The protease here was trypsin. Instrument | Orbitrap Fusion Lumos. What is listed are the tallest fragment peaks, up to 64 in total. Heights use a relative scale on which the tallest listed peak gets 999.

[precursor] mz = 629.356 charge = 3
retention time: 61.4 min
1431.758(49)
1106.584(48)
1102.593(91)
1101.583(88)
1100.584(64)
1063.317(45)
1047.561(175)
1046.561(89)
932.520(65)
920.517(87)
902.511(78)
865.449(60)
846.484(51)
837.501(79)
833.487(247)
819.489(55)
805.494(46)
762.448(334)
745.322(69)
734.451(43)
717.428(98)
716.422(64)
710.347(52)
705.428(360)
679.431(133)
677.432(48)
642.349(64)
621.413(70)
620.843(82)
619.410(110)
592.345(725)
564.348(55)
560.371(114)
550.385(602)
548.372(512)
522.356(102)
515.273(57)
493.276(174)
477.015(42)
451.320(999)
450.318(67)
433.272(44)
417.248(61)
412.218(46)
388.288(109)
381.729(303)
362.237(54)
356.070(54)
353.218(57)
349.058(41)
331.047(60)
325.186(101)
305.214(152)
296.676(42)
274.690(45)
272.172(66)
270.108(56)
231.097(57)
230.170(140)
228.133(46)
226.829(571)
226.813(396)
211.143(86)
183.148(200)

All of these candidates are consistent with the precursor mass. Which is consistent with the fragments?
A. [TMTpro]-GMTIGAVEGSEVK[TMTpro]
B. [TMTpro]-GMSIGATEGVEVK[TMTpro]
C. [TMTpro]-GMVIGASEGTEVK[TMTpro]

C, sequence [TMTpro]-GMVIGASEGTEVK[TMTpro].

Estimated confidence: 99%
Fragment ions:
m/z 231.097: TE internal
m/z 305.214: cleaved tag
m/z 362.237: b1
m/z 451.320: y1
m/z 493.276: b2
m/z 550.385: y2
m/z 564.348: a3
m/z 592.345: b3
m/z 677.432: a4
m/z 679.431: y3
m/z 705.428: b4
m/z 734.451: a5
m/z 762.448: b5
m/z 805.494: a6
m/z 819.489: y5-H2O
m/z 833.487: b6
m/z 837.501: y5
m/z 902.511: b7-H2O
m/z 920.517: b7
m/z 1106.584: b9